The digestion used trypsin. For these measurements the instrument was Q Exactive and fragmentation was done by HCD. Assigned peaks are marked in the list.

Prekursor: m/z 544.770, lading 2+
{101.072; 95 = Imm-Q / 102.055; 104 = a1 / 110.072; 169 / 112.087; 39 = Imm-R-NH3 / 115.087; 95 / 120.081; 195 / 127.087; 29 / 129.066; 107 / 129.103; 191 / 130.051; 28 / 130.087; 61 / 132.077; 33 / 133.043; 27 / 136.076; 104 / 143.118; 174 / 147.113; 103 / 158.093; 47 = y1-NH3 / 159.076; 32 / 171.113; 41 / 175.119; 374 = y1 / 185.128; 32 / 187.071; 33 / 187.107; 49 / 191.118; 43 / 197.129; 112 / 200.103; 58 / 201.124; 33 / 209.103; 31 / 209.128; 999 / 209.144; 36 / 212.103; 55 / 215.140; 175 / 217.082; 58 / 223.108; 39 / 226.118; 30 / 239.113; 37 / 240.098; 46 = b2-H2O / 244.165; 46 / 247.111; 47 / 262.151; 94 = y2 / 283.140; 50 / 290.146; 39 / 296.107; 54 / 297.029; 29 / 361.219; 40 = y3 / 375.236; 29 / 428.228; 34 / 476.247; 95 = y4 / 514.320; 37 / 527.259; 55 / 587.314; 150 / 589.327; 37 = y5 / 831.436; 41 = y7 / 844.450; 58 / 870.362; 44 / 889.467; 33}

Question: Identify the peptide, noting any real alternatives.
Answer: EQNQLDVSR
Confidence: firm

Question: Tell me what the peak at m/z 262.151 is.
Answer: m/z 262.151 is labelled y2, which refers to the last 2 residues (SR), charge 1+.

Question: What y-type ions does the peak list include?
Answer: y1, y2, y3, y4, y5 and y7.

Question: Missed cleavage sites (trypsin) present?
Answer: No missed cleavages.

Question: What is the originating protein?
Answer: Major vault protein (A0A1I8HNY0), residues 801 to 809; the same sequence is also encoded elsewhere (other genes: 3).